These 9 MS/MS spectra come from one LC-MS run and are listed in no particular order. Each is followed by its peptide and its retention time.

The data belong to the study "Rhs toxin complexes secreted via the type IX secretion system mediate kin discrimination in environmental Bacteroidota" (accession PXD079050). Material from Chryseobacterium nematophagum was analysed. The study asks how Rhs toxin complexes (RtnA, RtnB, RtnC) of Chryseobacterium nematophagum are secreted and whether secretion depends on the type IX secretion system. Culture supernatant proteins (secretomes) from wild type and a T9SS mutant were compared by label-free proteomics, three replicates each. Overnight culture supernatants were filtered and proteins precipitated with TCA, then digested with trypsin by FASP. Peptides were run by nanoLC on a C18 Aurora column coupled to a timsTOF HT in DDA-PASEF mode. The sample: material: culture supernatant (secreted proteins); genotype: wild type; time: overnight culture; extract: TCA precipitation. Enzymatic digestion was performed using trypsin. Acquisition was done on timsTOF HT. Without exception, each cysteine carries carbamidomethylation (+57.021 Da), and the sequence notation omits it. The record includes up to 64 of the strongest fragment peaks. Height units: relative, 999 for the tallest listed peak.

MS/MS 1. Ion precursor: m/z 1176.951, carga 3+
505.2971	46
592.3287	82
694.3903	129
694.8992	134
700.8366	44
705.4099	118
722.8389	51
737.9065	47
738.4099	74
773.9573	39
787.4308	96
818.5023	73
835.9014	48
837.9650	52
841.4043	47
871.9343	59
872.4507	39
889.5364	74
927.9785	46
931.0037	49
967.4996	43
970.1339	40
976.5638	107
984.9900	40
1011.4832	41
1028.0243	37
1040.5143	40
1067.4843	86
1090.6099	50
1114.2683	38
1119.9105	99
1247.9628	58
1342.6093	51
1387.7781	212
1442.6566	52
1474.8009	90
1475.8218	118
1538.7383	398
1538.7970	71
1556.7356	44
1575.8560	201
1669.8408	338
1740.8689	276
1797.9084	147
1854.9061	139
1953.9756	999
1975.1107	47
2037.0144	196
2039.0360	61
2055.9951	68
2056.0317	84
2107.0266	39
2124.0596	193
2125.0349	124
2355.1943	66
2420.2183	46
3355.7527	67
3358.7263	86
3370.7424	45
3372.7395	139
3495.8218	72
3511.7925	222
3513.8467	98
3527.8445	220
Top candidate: GVPPCNNSQLQFTLLANVTSPTVNSAILSATSVK
P(correct): 0.99
Fragment matches:
y5+ 505.2971
y6+ 592.3287
y14++ 694.3903
y7+ 705.4099
y15++ 737.9065
y15++ iso1 738.4099
y8+ 818.5023
y17++ 837.9650
y9+ 889.5364
y10+ 976.5638
b10+ 1067.4843
y11+ 1090.6099
b12+ 1342.6093
y14+ 1387.7781
y15+ 1474.8009
b14-H2O+ 1538.7383
b14+ 1556.7356
y16+ 1575.8560
b15+ 1669.8408
b16+ 1740.8689
b17+ 1854.9061
b18+ 1953.9756
b19-H2O+ 2037.0144
b20-H2O+ 2124.0596
b20-NH3+ 2125.0349
y32-NH3+ 3355.7527
y32+ 3372.7395
Eluted at 65.0 min

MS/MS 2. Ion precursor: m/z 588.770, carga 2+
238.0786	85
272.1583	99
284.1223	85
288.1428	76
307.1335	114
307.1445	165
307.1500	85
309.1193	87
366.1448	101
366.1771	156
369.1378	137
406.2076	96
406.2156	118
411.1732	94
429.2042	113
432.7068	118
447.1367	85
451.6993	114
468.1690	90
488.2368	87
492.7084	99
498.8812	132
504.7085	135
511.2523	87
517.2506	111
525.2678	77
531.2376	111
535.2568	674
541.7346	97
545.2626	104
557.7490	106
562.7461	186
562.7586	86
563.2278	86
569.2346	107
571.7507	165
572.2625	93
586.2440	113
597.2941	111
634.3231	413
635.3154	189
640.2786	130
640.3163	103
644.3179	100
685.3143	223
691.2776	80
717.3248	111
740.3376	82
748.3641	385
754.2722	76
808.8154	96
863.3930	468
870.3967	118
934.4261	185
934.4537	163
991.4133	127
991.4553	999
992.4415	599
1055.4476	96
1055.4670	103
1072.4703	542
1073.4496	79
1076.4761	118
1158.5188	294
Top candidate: NAGADNVEVCK
P(correct): 0.99
Fragment matches:
y2+ 307.1445
y6-NH3++ 366.1771
y3+ 406.2156
y4-H2O+ 517.2506
y4+ 535.2568
y5+ 634.3231
y6+ 748.3641
y7+ 863.3930
b9+ 870.3967
y8+ 934.4261
y9+ 991.4553
Eluted at 19.2 min

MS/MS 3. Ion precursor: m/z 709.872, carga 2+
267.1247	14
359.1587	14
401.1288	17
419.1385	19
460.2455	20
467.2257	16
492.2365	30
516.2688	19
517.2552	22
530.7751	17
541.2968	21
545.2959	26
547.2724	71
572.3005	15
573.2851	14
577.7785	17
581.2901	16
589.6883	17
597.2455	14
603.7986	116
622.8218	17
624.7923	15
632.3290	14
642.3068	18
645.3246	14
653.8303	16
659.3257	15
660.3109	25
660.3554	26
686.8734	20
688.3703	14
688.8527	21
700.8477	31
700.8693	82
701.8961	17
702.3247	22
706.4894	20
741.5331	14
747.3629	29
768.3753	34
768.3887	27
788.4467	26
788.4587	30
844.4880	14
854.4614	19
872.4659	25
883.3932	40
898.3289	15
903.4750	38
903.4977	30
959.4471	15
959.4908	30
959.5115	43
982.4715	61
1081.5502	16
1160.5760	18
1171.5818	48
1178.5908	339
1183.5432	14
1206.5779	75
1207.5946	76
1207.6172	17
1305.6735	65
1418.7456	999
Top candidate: LVSSEDKISPDTK
P(correct): 0.99
Fragment matches:
int SSED 419.1385
y4+ 460.2455
b5+ 516.2688
y5+ 547.2724
b11-NH3++ 577.7785
y11++ 603.7986
y6+ 660.3554
p-H2O++ 700.8693
y7+ 788.4467
b8-H2O+ 854.4614
b8+ 872.4659
y8+ 903.4750
b9+ 959.5115
b11+ 1171.5818
y11+ 1206.5779
y12+ 1305.6735
p+ 1418.7456
Eluted at 22.2 min

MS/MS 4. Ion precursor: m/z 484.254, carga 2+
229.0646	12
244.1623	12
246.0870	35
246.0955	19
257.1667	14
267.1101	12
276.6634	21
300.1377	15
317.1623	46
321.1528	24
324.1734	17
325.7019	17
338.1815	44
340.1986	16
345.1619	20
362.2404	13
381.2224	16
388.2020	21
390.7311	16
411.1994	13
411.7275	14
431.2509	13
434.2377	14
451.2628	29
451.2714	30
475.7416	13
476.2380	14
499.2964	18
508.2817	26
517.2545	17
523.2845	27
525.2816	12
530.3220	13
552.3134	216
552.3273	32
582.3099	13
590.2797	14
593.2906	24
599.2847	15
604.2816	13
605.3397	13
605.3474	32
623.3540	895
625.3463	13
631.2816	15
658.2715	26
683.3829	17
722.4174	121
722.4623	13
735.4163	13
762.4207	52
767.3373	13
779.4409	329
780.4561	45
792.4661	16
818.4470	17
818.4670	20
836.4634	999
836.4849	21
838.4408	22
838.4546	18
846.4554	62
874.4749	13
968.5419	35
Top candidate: MGGVATIYR
P(correct): 0.99
Fragment matches:
b3+ 246.0870
y4++ 276.6634
a4+ 317.1623
y2-NH3+ 321.1528
y2+ 338.1815
b4+ 345.1619
y7-H2O++ 381.2224
y3-NH3+ 434.2377
y3+ 451.2628
p-NH3++ 475.7416
y4+ 552.3134
y5-H2O+ 605.3397
y5+ 623.3540
y6+ 722.4174
y7-NH3+ 762.4207
y7+ 779.4409
y8-H2O+ 818.4470
y8+ 836.4634
Eluted at 29.1 min

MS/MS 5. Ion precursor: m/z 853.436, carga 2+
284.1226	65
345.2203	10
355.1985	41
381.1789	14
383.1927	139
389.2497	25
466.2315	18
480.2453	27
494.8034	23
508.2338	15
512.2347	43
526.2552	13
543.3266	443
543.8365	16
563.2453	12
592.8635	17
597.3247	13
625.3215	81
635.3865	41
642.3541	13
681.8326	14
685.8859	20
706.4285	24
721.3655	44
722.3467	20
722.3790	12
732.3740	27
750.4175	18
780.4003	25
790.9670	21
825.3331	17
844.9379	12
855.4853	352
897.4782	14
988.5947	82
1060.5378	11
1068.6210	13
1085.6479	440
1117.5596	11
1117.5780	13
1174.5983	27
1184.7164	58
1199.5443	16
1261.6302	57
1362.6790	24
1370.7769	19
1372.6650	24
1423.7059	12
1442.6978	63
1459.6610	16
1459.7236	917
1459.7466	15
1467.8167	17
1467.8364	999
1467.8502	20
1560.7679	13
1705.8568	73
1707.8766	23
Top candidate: FVPTSGGYFDFVKNK
P(correct): 0.99
Fragment matches:
y3+ 389.2497
int PTSGGY 563.2453
y5+ 635.3865
y12++ 681.8326
y13-H2O++ 721.3655
y6+ 750.4175
y7+ 897.4782
y8+ 1060.5378
y9+ 1117.5596
y10+ 1174.5983
y11+ 1261.6302
y12+ 1362.6790
y13-NH3+ 1442.6978
y13+ 1459.7236
p+ 1705.8568
Eluted at 40.8 min

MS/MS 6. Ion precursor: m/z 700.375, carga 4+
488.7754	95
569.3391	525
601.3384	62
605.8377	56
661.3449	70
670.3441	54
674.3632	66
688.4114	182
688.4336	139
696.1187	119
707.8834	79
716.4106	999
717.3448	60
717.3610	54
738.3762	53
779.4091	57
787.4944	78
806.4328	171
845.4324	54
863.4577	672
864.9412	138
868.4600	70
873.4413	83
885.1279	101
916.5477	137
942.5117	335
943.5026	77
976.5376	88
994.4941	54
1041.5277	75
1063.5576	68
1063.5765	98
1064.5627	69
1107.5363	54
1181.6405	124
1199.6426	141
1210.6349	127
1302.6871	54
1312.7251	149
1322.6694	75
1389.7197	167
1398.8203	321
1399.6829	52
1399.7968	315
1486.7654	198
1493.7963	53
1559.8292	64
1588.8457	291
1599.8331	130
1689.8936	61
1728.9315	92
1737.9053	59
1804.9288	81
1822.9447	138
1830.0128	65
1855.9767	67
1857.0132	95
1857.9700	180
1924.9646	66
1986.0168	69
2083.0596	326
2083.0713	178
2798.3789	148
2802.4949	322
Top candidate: RVIEAFPEKELFEFSIGGMRPFAK
P(correct): 0.99
Fragment matches:
y9++ 488.7754
b5+ 569.3391
y5-NH3+ 601.3384
y12-H2O++ 661.3449
y12++ 670.3441
a6+ 688.4114
p-NH3++++ 696.1187
b6+ 716.4106
y7+ 806.4328
y8+ 863.4577
y15++ 864.9412
b14++ 868.4600
b8+ 942.5117
y9+ 976.5376
y10+ 1063.5765
b10-H2O+ 1181.6405
b10+ 1199.6426
y11+ 1210.6349
b11+ 1312.7251
y12-NH3+ 1322.6694
y13+ 1486.7654
b13+ 1588.8457
y14+ 1599.8331
b15-H2O+ 1804.9288
b15+ 1822.9447
y17+ 1986.0168
y18+ 2083.0713
Eluted at 54.3 min

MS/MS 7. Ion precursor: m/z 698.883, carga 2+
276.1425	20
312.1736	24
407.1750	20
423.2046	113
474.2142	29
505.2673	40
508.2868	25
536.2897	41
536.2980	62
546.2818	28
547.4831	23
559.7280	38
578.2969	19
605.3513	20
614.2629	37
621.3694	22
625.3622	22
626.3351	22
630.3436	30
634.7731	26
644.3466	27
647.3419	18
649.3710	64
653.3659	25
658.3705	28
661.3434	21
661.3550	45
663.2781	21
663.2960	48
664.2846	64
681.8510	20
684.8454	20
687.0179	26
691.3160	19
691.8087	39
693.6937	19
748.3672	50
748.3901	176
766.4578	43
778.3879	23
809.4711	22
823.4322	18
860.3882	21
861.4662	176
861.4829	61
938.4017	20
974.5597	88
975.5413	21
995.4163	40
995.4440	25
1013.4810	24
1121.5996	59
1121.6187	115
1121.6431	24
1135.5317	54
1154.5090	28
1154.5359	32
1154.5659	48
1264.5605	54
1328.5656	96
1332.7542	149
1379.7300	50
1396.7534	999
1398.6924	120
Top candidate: M[Oxidation]KFIISSGELQK
P(correct): 0.99
Fragment matches:
b2+ 276.1425
b3+ 423.2046
b4+ 536.2897
y11++ 625.3622
b5+ 649.3710
y6+ 661.3550
y7+ 748.3901
b7+ 823.4322
y8+ 861.4662
y9+ 974.5597
y10+ 1121.6187
p+ 1396.7534
Eluted at 30.6 min

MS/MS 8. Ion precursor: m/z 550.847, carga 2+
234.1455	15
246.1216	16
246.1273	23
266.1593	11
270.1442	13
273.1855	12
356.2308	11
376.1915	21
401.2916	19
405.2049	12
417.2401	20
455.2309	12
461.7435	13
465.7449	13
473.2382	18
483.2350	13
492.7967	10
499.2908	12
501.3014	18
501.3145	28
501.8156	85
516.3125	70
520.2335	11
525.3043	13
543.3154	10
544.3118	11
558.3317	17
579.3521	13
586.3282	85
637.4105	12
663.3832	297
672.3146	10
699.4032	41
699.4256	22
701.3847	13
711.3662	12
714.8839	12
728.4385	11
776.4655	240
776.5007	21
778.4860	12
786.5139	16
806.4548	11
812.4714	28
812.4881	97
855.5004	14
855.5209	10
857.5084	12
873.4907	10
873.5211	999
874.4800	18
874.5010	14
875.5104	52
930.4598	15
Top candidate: VKPLFDIIR
P(correct): 0.99
Fragment matches:
y3+ 401.2916
int PLFD 473.2382
y8-NH3++ 492.7967
y4-NH3+ 499.2908
y8++ 501.3145
y4+ 516.3125
int PLFDI 586.3282
y5+ 663.3832
y6+ 776.4655
y7-H2O+ 855.5004
y7+ 873.5211
Eluted at 41.9 min

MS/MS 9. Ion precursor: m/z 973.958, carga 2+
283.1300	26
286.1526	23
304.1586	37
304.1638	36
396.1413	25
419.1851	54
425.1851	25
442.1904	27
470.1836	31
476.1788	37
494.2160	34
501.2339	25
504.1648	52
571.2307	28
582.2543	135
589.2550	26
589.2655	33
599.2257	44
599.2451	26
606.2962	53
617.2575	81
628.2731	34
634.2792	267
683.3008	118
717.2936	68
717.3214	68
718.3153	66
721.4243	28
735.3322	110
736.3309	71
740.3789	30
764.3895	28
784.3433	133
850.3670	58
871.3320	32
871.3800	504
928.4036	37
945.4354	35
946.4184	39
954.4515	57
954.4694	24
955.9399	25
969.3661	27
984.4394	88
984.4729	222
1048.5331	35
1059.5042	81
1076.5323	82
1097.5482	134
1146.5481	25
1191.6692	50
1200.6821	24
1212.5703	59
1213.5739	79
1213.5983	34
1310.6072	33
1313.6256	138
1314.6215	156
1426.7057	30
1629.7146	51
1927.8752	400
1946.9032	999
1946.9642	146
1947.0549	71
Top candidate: FSDGNLTDLLSTTYDER
P(correct): 0.99
Fragment matches:
y2-H2O+ 286.1526
y2+ 304.1638
y3+ 419.1851
b5-NH3+ 504.1648
y4+ 582.2543
b6-NH3+ 617.2575
b6+ 634.2792
y5+ 683.3008
b7-H2O+ 717.3214
b7-NH3+ 718.3153
b7+ 735.3322
b7+ iso1 736.3309
y6+ 784.3433
b8+ 850.3670
y7+ 871.3800
b9-H2O+ 945.4354
b9-NH3+ 946.4184
y8+ 984.4729
a10+ 1048.5331
b10-NH3+ 1059.5042
b10+ 1076.5323
y9+ 1097.5482
b11-NH3+ 1146.5481
y10+ 1212.5703
y10+ iso1 1213.5739
y11+ 1313.6256
y11+ iso1 1314.6215
y12+ 1426.7057
p+ 1946.9032
Eluted at 50.1 min